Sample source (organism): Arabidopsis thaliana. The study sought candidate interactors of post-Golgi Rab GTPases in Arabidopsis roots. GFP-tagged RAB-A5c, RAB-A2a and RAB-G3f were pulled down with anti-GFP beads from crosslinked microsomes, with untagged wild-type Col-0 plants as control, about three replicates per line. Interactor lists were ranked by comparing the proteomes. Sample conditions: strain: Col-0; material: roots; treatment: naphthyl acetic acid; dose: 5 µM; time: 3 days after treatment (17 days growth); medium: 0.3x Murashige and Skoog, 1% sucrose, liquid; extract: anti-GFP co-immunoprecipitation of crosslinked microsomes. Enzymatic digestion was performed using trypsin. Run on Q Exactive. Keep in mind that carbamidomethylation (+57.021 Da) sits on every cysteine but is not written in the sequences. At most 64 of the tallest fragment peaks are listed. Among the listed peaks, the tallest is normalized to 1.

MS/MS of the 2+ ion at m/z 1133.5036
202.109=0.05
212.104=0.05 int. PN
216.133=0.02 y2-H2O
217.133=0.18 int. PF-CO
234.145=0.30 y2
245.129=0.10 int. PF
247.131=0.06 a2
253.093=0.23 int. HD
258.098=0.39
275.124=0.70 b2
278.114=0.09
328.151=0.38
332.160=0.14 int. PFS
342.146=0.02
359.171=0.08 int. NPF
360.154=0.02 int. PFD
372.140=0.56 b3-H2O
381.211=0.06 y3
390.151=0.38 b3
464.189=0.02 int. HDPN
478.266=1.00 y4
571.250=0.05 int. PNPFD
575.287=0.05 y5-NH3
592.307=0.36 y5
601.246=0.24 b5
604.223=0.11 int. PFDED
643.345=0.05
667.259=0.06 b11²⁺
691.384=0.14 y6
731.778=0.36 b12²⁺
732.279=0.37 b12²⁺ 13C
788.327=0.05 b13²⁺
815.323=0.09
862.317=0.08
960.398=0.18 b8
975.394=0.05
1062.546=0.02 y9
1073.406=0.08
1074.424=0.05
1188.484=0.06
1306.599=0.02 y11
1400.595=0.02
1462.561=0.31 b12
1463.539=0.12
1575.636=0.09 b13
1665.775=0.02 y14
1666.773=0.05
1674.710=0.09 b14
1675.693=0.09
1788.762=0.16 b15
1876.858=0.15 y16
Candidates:
  HHDPNPFDEDEEIVNPFSK | almost certain
Molecular formula: C100H140N26O35; Error: -2.1 ppm; Matched intensity: 80%; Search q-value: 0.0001